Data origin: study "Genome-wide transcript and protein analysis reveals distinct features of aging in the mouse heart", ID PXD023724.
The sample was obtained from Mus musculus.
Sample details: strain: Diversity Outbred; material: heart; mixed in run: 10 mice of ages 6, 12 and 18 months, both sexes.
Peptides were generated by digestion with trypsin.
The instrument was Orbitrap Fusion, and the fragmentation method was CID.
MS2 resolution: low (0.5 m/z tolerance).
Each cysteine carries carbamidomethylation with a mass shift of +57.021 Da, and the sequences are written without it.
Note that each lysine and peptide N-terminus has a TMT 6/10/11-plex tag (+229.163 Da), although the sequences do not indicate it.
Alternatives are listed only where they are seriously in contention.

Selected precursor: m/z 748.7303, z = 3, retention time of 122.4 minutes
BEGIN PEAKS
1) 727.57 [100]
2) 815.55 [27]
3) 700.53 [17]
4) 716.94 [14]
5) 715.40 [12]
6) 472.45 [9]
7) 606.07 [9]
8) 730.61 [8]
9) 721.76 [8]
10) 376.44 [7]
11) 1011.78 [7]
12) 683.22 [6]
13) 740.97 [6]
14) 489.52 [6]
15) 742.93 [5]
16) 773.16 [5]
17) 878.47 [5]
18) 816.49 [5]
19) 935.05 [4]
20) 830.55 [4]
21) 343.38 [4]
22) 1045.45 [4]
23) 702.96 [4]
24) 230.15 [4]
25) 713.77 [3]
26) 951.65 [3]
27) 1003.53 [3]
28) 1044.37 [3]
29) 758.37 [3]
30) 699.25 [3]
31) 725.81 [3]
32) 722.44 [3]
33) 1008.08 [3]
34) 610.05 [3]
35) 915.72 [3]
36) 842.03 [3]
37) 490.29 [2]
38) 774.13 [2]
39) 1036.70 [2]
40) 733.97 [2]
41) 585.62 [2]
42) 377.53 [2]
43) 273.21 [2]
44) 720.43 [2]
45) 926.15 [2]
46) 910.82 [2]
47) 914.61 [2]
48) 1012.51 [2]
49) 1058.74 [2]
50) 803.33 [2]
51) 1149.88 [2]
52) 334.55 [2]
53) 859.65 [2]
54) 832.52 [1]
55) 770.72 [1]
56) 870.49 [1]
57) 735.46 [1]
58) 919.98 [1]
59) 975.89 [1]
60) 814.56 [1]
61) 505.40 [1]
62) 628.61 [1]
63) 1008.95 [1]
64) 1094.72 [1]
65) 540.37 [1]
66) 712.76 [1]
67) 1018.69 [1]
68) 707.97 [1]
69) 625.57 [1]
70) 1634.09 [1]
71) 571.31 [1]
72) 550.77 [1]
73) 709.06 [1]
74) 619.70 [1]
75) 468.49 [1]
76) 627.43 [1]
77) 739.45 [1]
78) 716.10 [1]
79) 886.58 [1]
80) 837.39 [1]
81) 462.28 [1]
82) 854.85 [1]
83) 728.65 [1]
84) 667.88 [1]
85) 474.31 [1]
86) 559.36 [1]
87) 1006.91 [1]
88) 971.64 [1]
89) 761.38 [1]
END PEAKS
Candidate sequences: no peptide assigned